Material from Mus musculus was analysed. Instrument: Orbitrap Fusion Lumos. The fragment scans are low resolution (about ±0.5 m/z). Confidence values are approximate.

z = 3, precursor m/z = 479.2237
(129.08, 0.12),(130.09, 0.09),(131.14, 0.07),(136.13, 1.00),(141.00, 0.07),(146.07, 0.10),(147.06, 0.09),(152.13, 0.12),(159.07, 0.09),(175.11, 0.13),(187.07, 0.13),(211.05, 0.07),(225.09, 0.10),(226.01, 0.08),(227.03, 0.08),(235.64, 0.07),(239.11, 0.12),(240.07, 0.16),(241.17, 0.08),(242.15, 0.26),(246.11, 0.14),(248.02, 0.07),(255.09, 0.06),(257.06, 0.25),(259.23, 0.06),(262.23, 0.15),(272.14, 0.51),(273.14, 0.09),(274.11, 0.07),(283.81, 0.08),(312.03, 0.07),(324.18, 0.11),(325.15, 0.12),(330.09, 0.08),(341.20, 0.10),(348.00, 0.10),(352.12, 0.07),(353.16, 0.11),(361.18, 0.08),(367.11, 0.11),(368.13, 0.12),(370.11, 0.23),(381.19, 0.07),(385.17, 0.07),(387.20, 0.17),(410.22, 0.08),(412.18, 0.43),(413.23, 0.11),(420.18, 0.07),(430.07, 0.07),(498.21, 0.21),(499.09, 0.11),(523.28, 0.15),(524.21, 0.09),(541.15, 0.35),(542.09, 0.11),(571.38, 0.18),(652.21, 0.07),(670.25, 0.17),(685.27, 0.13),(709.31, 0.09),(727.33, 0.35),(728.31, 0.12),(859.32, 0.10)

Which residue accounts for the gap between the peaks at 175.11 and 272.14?
It works out to 97.03, which fits proline (P) (residue mass 97.05).

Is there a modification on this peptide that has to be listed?
Yes - phosphorylation on S10.

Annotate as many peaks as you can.
175.11 = y1; 225.09 = b2-NH3; 242.15 = b2; 255.09 = y2-NH3; 272.14 = y2; 341.20 = y3-H3PO4; 352.12 = b3-H2O; 353.16 = b3-NH3; 370.11 = b3; 412.18 = y4-H3PO4; 498.21 = b4; 541.15 = y5-H3PO4; 542.09 = y5-H3PO4 M+1; 670.25 = y6-H3PO4; 727.33 = y7-H3PO4; 728.31 = y7-H3PO4 M+1

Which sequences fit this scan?
1. IQQQLGEEAS[+79.9663]PR: confident, 99%

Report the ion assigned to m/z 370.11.
The signal at m/z 370.11 corresponds to b3, namely the first 3 residues (IQQ), charge 1+.

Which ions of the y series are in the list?
y1 and y2.

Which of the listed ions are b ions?
b2, b3 and b4.